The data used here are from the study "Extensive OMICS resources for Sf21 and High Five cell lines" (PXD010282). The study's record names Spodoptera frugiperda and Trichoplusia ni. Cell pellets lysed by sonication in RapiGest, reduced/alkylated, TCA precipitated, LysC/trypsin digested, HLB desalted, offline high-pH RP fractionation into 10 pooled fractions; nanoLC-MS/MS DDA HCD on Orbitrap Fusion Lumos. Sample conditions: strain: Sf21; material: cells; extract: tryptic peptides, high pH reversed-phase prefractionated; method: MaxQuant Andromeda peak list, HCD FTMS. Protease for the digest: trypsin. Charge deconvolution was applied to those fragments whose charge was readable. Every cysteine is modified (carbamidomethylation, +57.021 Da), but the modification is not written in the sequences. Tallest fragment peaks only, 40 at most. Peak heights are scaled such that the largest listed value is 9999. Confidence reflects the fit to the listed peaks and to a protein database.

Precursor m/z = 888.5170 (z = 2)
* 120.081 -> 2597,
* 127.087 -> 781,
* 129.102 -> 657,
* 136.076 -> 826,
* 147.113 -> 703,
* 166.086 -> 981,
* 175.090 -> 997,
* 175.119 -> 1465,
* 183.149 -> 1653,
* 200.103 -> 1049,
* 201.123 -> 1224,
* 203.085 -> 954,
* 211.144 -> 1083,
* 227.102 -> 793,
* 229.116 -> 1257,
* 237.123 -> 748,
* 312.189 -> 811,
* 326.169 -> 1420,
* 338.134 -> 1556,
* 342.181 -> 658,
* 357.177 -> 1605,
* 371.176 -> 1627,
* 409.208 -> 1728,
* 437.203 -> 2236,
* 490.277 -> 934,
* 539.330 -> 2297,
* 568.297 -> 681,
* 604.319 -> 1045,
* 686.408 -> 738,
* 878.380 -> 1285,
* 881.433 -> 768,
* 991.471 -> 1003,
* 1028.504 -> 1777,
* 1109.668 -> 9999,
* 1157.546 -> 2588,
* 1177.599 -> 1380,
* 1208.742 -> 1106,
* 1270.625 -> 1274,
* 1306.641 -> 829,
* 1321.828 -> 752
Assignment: EPEVLVPPILAITTQR
Certainty: 0.90
Formula: C81H138N20O24; Precursor error: +0.1 ppm; Intensity explained: 35%; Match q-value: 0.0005; Neutral mass: 1775.019 Da; Order not fixed by the main ion series: E1-P2, E3-V4, P7-Q15
Peak identities: 175.119 -> y1+, 1109.668 -> y10+, 1208.742 -> y11+, 1321.828 -> y12+, 227.102 -> b2+, 568.297 -> b5+, 338.134 -> b3-H2O+, 437.203 -> b4-H2O+, 326.169 -> internal-PEV